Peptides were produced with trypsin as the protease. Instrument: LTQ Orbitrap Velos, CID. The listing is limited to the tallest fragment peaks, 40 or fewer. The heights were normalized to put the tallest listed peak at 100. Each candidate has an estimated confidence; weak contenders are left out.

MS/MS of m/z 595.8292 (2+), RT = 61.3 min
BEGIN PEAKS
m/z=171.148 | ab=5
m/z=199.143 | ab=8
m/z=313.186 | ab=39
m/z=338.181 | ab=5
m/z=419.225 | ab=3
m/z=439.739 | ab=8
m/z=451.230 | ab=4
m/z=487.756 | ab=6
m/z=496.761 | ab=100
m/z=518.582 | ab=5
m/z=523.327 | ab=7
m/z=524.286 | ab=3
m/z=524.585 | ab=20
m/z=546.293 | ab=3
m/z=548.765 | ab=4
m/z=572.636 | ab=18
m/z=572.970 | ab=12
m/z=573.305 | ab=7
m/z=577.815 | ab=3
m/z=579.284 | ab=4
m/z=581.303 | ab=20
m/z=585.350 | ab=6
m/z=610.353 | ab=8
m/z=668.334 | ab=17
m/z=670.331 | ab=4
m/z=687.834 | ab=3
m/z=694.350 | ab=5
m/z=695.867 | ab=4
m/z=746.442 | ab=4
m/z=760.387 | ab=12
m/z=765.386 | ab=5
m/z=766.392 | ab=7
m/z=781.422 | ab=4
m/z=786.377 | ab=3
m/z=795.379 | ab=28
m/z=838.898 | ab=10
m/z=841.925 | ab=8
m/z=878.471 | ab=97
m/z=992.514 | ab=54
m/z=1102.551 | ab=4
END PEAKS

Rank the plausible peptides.
VVNPLSGSVYR - 99%

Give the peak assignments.
m/z 171.148: a2
m/z 199.143: b2
m/z 313.186: b3
m/z 338.181: y2
m/z 439.739: y8^2+
m/z 487.756: y9-H2O^2+
m/z 496.761: y9^2+
m/z 523.327: b5
m/z 524.286: y4
m/z 546.293: y10^2+
m/z 581.303: y5
m/z 610.353: b6
m/z 668.334: y6
m/z 781.422: y7
m/z 878.471: y8
m/z 992.514: y9

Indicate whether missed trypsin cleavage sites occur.
No missed sites.

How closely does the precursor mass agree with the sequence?
The mass error is -1.4 ppm, as the calculated m/z is 595.8300.

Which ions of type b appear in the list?
b2, b3, b5 and b6.